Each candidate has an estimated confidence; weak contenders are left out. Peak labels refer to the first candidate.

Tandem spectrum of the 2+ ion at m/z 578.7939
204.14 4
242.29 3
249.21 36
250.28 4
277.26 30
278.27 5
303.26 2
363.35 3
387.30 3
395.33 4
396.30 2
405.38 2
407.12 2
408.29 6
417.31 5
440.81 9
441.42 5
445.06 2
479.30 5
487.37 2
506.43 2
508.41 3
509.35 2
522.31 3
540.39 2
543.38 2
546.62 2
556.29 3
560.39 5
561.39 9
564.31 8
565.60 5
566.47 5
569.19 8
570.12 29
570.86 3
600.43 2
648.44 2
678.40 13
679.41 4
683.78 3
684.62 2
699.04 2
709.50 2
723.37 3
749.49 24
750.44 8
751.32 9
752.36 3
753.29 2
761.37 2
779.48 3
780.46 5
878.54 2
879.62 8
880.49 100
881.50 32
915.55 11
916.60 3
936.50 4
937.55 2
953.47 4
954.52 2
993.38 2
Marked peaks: 204.14 y2 +GK; 303.26 y3 +V; 417.31 y4 +N; 564.31 y5 +F; 678.40 y6 +N; 749.49 y7 +A; 880.49 y8 +M; 440.81 y8^2; 277.26 b2 +YI; 408.29 b3 +M; 479.30 b4 +A; 953.47 b8; 723.37 b6-17; 936.50 b8-17; 249.21 a2; 570.12 p-18^2; 679.41 y6 iso1; 750.44 y7 iso1; 881.50 y8 iso1; 937.55 b8-17 iso1; 954.52 b8 iso1
Top candidate: YIMANFNVGK
Estimated confidence: secure, 99%
Mods: none
Calculated mass: 1155.5747 Da
Precursor mass error: -1.2 ppm
Explained intensity: 68%
Cleavages seen: 7 of 9
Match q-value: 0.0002
Stretches of unproven order: Y1-I2, G9-K10

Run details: Species in the dataset: Bathymodiolus thermophilus and Bathymodiolus azoricus. Experimental condition: material: gill tissue. Protease for the digest: trypsin. Low-resolution MS/MS; allow 0.5 m/z on fragment masses.